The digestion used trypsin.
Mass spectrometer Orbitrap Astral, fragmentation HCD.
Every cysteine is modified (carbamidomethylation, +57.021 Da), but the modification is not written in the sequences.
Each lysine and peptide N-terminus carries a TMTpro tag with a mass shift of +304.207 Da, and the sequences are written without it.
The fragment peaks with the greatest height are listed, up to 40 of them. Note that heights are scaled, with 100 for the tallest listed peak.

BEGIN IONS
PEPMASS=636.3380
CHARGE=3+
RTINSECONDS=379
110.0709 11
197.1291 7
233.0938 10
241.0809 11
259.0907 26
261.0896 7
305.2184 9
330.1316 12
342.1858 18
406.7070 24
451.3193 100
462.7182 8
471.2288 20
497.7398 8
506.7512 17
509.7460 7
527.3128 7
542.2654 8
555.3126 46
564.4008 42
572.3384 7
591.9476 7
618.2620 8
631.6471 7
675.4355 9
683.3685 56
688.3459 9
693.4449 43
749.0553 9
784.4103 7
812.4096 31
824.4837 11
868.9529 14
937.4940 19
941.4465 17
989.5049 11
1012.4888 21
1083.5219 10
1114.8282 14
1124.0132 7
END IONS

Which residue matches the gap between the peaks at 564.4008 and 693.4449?
That is a gap of 129.0441, so it matches glutamate (E) (residue mass 129.0426).

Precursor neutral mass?
In daltons, 1905.992, from (m/z − 1.00728) × 3.

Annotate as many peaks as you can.
451.3193 y1 +K | 564.4008 y2 +L | 693.4449 y3 +E | 824.4837 y4 +M | 555.3126 b2 +SY | 683.3685 b3 +Q | 812.4096 b4 +E | 941.4465 b5 +E | 1012.4888 b6 +A | 1083.5219 b7 +A | 675.4355 y3-H2O | 527.3128 a2 | 784.4103 a4 | 233.0938 internal ME-CO | 241.0809 internal EE-H2O | 259.0907 internal EE | 261.0896 internal ME | 330.1316 internal EEA

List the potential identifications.
SYQEEAAMELK
Confidence in the match: firm, 99%